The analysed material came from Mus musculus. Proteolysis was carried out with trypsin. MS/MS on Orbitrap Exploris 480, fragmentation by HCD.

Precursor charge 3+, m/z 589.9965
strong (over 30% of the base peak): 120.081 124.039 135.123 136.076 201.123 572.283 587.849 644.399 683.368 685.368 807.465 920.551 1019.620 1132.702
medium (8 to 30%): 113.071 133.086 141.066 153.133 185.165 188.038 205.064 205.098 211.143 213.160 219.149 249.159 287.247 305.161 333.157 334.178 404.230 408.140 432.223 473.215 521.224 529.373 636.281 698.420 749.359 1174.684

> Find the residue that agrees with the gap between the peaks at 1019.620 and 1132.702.
The residue mass of leucine or isoleucine (L/I) is 113.084, which matches the gap of 113.082.

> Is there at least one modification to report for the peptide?
Yes, it has oxidation on M2, a heavy SILAC label on K15 and a heavy SILAC label on K16.

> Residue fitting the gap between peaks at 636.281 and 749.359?
The residue matching the gap of 113.078 is leucine or isoleucine (L/I), residue mass 113.084.

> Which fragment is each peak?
[(153.133, "y1 +K[Label:13C(6)]"), (287.247, "y2 +K[Label:13C(6)]"), (529.373, "y4 +EI"), (644.399, "y5 +D"), (807.465, "y6 +Y"), (404.230, "y6++"), (920.551, "y7 +L"), (1019.620, "y8 +V"), (1132.702, "y9 +L"), (205.064, "b2 +GM[Oxidation]"), (636.281, "b7"), (749.359, "b8 +L"), (135.123, "y1-H2O"), (141.066, "b2-CH4SO"), (473.215, "b6-CH4SO"), (572.283, "b7-CH4SO"), (685.368, "b8-CH4SO"), (185.165, "internal VL-CO"), (213.160, "internal VL"), (333.157, "internal GGAF"), (408.140, "internal YDE"), (521.224, "internal LYDE"), (120.081, "immonium F"), (136.076, "immonium Y")]

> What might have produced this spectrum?
  GM[Oxidation]GGAFVLVLYDEIK[Label:13C(6)]K[Label:13C(6)]: high, 99%

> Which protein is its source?
ADP/ATP translocase 1 (Slc25a4, P48962), residues 281 to 296; the same sequence is also encoded elsewhere (other genes: 1).

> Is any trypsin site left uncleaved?
No, none.

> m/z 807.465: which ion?
At m/z 807.465: y6, corresponding to the last 6 residues (YDEIKK), charge 1+.

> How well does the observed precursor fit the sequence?
The calculated value is m/z 589.9966, and the resulting error is -0.2 ppm.